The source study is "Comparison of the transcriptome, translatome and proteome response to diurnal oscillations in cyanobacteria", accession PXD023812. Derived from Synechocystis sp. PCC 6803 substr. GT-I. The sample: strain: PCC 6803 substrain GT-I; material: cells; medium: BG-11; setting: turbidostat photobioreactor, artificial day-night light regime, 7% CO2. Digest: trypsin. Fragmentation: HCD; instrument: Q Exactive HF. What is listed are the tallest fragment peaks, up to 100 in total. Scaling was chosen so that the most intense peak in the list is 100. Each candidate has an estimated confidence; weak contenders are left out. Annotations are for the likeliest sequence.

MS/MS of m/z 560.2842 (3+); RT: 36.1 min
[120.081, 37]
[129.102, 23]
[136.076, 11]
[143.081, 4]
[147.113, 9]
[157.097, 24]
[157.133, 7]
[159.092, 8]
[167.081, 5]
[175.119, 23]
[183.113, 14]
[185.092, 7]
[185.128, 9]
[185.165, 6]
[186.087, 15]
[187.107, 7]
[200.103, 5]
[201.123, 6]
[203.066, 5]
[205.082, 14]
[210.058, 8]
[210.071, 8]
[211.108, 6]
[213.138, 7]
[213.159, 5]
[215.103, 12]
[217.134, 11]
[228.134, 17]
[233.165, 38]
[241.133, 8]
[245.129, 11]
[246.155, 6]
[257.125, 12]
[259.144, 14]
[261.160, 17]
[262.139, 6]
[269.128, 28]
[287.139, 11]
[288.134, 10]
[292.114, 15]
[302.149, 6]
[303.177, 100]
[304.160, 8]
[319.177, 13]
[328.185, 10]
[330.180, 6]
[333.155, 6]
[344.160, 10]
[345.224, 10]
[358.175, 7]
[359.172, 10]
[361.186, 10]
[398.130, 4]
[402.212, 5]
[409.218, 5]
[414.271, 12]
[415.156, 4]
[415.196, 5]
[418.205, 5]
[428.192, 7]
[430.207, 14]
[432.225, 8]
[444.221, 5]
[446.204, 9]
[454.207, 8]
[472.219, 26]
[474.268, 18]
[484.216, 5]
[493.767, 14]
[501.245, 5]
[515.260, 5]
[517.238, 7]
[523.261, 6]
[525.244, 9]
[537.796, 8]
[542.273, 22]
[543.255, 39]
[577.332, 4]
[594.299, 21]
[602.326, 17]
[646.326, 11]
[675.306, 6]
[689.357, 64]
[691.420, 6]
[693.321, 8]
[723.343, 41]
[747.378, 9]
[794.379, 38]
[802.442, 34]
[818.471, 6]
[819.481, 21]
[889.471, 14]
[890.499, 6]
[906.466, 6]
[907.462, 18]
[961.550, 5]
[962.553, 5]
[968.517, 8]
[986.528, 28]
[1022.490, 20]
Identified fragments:
175.119: y1 +R
246.155: y2 +A
345.224: y3 +V
474.268: y4 +E
602.326: y5 +Q
689.357: y6 +S
802.442: y7 +L
889.471: y8 +S
986.528: y9 +P
493.767: y9^2
594.299: y11^2 +SN
261.160: b2 +LF
693.321: b7
968.517: y9-H2O
542.273: y10-NH3^2
330.180: b3-H2O
675.306: b7-H2O
233.165: a2
120.081: imm. F
Possible peptides:
1. LFSGSSNPSLSQEVAR (0.99)
PTMs: none
Molecular formula: C71H115N21O26
Calculated monoisotopic mass: 1677.8322 Da
Cleavages seen: 11 of 15
From protein: Ribose-phosphate pyrophosphokinase (prs, Q55848)
Neutral mass: 1677.831 Da
Order not shown by the fragments: L1-F2, S3-S5, S6-N7